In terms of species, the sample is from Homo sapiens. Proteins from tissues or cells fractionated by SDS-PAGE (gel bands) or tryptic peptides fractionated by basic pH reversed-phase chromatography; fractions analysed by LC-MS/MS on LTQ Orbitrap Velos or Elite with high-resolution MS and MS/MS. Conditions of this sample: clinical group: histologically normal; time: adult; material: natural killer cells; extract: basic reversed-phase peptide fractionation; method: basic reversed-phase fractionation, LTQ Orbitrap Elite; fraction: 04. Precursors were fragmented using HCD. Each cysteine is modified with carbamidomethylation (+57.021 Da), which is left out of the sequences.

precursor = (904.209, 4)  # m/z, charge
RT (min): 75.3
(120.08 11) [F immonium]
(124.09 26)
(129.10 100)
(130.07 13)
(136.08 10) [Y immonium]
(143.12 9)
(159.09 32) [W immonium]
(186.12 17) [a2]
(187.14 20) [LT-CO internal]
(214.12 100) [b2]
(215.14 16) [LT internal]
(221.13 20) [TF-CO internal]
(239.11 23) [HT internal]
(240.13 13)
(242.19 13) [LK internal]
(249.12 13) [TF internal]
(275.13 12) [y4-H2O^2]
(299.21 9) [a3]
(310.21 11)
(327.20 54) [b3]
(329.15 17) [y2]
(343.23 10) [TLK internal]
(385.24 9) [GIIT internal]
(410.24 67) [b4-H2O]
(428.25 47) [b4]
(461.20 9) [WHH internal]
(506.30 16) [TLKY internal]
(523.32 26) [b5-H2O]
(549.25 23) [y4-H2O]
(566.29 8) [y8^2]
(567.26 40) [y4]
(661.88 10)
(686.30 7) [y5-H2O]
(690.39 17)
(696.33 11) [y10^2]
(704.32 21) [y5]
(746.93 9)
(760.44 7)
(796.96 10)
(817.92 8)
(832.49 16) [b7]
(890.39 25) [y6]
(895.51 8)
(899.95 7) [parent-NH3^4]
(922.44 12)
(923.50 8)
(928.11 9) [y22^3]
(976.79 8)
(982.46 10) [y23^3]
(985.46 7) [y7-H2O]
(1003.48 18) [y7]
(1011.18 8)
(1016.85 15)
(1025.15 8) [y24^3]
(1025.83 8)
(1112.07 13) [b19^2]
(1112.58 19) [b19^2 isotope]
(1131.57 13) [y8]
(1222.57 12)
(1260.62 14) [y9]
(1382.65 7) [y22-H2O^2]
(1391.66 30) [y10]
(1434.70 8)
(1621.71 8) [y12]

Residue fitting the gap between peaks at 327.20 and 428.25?
Measured gap 101.05 versus residue mass 101.05: a match to threonine (T).

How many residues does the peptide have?
Residue count: 29.

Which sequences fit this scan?
[Carbamyl]-GILTLKYPIEHGIITNWDDMEKIWHHTFY [99%]

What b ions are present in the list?
b2, b3, b4, b7 and b19.

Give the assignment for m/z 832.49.
The signal at m/z 832.49 corresponds to b7, namely the first 7 residues (GILTLKY), charge 1+.

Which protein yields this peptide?
Actin, alpha skeletal muscle (ACTA1, P68133), residues 65 to 93; number of other genes with the same peptide: 1.

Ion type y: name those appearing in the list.
y2, y4, y5, y6, y7, y8, y9, y10, y12, y22, y23 and y24.